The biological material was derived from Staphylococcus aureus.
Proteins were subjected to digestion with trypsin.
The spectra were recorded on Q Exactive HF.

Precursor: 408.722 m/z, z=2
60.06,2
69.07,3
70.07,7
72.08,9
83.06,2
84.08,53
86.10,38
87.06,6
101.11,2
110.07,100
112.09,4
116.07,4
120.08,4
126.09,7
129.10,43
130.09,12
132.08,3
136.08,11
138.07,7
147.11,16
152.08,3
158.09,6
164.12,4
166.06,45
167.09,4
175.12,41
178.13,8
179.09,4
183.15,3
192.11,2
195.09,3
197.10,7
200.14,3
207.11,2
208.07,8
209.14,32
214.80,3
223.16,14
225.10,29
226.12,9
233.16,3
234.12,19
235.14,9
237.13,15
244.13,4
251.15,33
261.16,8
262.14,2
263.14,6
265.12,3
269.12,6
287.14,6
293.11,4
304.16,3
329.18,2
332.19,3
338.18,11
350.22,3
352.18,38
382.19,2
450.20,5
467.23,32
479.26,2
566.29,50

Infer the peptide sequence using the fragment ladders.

Given a precursor m/z of 408.722 and a charge of 2+, the neutral mass equals 815.429 Da.

y fragments, read from the C-terminus, starting with one water and one proton (19.018):
y1 147.11: +128.09 = K
y2 261.16: +114.05 = N
y3 332.19: +71.03 = A
y4 479.26: +147.07 = F
Subtracting the last y ion from MH+: 337.18 = a gap, left open

b fragments, read from the N-terminus, starting with one proton (1.007):
b2 225.10: +224.09 = a gap, perhaps H + S
b3 338.18: +113.08 = L/I

Reading, N- to C-terminus: <gap 224.09>LFANK (unresolved stretches are given as masses). Read L as L or I.

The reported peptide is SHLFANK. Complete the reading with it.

224.09 Da is SH, whose residues add up to 224.091.
Peptide mass: 815.429 Da (calculated).

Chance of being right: 0.95
Assigned peaks: 110.07 is imm H, 84.08 is imm K-NH3, 129.10 is y1-H2O, 86.10 is imm L/I, 225.10 is b2, 234.12 is b4-H2O++, 147.11 is y1, 130.09 is y1-NH3, 338.18 is b3, 261.16 is y2, 197.10 is a2, 87.06 is imm N, 120.08 is imm F, 244.13 is y2-NH3, 332.19 is y3, 101.11 is imm K, 479.26 is y4